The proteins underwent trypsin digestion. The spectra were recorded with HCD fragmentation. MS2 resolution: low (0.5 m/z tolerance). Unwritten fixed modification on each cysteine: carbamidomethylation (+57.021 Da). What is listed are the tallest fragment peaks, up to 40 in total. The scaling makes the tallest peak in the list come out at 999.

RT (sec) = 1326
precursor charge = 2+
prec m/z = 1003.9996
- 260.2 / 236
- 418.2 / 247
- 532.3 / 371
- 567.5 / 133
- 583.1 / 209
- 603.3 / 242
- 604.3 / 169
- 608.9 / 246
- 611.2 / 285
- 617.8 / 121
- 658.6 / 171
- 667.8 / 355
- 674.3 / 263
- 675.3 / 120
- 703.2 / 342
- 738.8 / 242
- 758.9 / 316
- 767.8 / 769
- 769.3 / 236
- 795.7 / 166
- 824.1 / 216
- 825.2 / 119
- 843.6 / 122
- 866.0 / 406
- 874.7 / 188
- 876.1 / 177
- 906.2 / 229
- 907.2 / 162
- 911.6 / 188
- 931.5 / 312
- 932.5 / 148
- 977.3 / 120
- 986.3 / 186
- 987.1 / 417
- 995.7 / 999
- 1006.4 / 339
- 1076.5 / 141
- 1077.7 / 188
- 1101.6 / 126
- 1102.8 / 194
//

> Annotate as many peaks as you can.
260.2 = y(2), 418.2 = y(4), 532.3 = y(5), 603.3 = y(6), 674.3 = y(7), 931.5 = y(10), 1101.6 = y(12), 767.8 = y(16)^2, 611.2 = b(6), 769.3 = b(8), 1076.5 = b(11), 567.5 = b(12)^2, 617.8 = b(13)^2, 583.1 = a(6), 675.3 = y(7) isotope, 932.5 = y(10) isotope

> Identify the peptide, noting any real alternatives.
GEATDHGTHVAGTVAANGTIK - 0.99

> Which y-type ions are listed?
y2, y4, y5, y6, y7, y10, y12 and y16.

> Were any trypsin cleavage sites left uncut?
Missed sites: 0.